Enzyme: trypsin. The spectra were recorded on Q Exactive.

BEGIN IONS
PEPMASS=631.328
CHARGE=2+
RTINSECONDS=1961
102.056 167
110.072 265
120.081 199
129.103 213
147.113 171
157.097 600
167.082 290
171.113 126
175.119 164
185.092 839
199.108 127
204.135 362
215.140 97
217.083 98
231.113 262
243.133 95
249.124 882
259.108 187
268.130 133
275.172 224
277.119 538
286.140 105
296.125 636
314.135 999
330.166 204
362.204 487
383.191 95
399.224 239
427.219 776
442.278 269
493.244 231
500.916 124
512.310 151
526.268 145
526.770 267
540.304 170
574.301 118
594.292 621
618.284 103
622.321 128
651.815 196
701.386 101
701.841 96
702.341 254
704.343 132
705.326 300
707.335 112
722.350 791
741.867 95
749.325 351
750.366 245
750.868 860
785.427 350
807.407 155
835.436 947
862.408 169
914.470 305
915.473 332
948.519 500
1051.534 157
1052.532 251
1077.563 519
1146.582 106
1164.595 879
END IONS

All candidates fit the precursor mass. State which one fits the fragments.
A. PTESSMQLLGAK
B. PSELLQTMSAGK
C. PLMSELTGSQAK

B.

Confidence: 0.99
Assigned peaks: 147.113 (y1) | 204.135 (y2) | 275.172 (y3) | 362.204 (y4) | 493.244 (y5) | 594.292 (y6) | 722.350 (y7) | 835.436 (y8) | 948.519 (y9) | 1077.563 (y10) | 1164.595 (y11) | 185.092 (b2) | 314.135 (b3) | 427.219 (b4) | 540.304 (b5) | 129.103 (y1-H2O) | 704.343 (y7-H2O) | 705.326 (y7-NH3) | 1146.582 (y11-H2O) | 167.082 (b2-H2O) | 296.125 (b3-H2O) | 157.097 (a2) | 286.140 (a3) | 399.224 (a4) | 512.310 (a5) | 622.321 (prec-H2O(2+)) | 215.140 (internal EL-CO) | 217.083 (internal SE) | 243.133 (internal EL) | 330.166 (internal SEL) | 102.056 (immonium E)